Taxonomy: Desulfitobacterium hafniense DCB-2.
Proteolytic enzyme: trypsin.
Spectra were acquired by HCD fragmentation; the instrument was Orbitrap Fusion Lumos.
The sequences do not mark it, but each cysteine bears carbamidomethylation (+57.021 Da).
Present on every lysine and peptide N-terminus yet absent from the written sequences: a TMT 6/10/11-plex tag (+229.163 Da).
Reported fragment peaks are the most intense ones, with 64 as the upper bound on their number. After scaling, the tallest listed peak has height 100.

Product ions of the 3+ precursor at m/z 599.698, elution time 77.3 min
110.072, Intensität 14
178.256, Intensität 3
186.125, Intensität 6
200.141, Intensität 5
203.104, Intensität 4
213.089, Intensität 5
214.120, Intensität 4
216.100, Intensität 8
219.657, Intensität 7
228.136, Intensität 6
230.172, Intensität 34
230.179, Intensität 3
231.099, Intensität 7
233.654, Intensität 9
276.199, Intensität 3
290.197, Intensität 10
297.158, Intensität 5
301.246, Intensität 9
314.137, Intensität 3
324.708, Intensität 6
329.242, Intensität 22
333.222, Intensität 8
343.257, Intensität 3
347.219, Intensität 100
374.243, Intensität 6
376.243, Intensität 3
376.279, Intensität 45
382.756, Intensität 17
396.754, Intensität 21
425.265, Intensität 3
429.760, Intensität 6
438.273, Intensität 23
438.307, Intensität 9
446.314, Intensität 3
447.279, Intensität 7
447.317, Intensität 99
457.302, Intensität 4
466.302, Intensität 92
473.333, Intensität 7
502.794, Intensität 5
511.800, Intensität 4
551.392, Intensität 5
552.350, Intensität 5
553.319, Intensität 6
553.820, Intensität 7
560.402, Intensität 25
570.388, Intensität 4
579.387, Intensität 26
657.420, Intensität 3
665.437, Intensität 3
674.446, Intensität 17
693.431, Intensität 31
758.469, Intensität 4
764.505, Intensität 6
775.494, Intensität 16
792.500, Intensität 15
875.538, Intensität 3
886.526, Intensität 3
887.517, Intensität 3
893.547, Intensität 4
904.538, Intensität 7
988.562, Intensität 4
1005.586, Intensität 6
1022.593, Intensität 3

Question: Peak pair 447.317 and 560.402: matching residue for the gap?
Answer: The observed gap, 113.085, agrees with the residue mass of leucine or isoleucine (L/I), 113.084.

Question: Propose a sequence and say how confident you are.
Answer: VHINVTETNIAK, probability 0.99

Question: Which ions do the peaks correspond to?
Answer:
y1 376.279
y2 447.317
y3 560.402
y4 674.446
y5 775.494
y6 904.538
y7 1005.586
b1 329.242
b2 466.302
b2++ 233.654
b3 579.387
b3++ 290.197
b4 693.431
b4++ 347.219
b5 792.500
b5++ 396.754
b6 893.547
b6++ 447.279
b7 1022.593
b7++ 511.800
y4-NH3 657.420
y5-NH3 758.469
y6-H2O 886.526
y6-NH3 887.517
y7-NH3 988.562
b6-H2O 875.538
b6-H2O++ 438.273
b7-H2O++ 502.794
b8-H2O++ 553.319
a1 301.246
a2 438.307
a3 551.392
a4 665.437
a5 764.505
internal NV-CO 186.125
internal IN-CO 200.141
internal TE-CO 203.104
internal TE-H2O 213.089
internal NV 214.120
internal TN 216.100
internal IN 228.136
internal TE 231.099
Imm-H 110.072
tag ion 230.172
b8-H2O++ iso1 553.820

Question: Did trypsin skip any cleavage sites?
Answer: No.